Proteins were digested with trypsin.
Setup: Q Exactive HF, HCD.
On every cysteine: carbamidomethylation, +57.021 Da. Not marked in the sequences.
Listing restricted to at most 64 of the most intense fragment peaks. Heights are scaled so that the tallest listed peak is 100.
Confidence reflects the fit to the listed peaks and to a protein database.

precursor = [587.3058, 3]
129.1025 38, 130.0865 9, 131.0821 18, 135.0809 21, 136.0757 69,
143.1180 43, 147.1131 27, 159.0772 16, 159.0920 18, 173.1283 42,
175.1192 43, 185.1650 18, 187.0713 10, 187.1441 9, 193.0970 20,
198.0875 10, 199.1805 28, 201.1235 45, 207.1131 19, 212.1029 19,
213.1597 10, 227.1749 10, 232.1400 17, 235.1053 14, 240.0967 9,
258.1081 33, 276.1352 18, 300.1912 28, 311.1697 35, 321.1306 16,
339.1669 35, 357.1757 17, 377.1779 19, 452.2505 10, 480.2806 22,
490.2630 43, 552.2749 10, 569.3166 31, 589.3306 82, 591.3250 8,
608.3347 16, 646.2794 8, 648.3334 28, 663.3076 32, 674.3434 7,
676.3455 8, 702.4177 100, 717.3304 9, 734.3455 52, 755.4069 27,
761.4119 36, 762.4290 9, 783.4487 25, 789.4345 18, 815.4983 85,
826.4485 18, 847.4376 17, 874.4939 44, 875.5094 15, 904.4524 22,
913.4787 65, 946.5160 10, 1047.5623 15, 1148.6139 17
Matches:
* KQYDQAISAFQSFVK (prob. 99%)
Modified residues: none; Calculated monoisotopic mass: 1758.8941 Da; Share of listed intensity explained: 24%; Backbone bonds with an ion: 8 of 14; Measured neutral mass: 1758.896 Da
Fragment annotation: 129.1025 is y1-H2O; 130.0865 is y1-NH3; 136.0757 is imm Y; 147.1131 is y1; 480.2806 is y4; 608.3347 is y5; 646.2794 is b5-NH3; 663.3076 is b5; 717.3304 is b6-NH3; 734.3455 is b6; 755.4069 is y6; 826.4485 is y7; 847.4376 is b7; 913.4787 is y8